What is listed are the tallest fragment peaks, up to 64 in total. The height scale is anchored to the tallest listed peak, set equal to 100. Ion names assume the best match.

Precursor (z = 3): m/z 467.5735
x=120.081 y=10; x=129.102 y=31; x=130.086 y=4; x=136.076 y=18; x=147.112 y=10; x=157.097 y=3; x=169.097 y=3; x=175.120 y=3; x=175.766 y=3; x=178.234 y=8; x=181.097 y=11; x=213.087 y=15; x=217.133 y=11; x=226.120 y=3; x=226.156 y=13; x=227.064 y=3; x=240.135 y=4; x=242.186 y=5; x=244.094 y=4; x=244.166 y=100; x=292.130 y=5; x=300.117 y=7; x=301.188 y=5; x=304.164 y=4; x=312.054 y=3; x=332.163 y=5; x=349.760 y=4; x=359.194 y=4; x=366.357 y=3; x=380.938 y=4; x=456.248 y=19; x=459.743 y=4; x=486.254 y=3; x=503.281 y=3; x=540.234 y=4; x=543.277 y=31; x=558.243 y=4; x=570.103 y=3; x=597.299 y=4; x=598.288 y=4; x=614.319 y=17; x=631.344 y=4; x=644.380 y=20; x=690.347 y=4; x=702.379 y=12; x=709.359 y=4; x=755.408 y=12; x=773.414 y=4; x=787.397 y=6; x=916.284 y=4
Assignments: y1 +K (147.11); y2 +P (244.17); y3 +D (359.19); y4 +P (456.25); y5 +S (543.28); y6 +F (690.35); y7 +P (787.40); b2 +LK (242.19); b4 +ED (486.25); b5 +Q (614.32); y1-H2O (129.10); y1-NH3 (130.09); y2-H2O (226.16); internal-PD (213.09); internal-QP (226.12); internal-DQ (244.09); internal-SPD (300.12); internal-PFS (332.16); imm(F) (120.08)
Likeliest peptide: LKEDQPFSPDPK (confidence 0.99)
PTMs: none
Elemental formula: C63H97N15O21
Theoretical neutral mass: 1399.6983 Da
Matched intensity: 62%
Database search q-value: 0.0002
Measured neutral mass: 1399.699 Da

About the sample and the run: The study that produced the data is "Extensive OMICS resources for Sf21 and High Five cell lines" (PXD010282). Organisms in this study: Spodoptera frugiperda and Trichoplusia ni. enzyme=trypsin. Fragments with a clear isotope pattern were recalculated as singly charged ions.